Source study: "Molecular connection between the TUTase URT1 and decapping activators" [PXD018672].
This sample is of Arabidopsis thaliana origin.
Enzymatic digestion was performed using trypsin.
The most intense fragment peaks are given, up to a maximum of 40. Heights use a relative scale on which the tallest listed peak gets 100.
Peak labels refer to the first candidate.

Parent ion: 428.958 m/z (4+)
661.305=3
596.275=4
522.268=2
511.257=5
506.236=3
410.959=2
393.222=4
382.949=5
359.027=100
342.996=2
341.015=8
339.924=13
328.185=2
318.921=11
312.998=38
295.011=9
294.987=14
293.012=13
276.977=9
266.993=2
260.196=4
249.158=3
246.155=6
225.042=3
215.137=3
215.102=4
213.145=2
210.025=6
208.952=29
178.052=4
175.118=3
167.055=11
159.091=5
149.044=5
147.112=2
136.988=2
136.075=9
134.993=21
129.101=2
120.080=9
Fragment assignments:
- imm(F), 120.080
- imm(W), 159.091
- y1, 175.118
- y2, 246.155
- y3, 393.222
- b4, 506.236
- y8^2+, 511.257
- y4, 522.268
- b9^2+, 596.275
ID: DRFSWLRDDEFAR
P(correct): 90%
Chemical formula: C76H109N23O23 | Bond coverage: 6 of 12 | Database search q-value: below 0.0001 | Measured neutral mass: 1711.803 Da | Residues the ladder does not order: D1-S4, L6-D9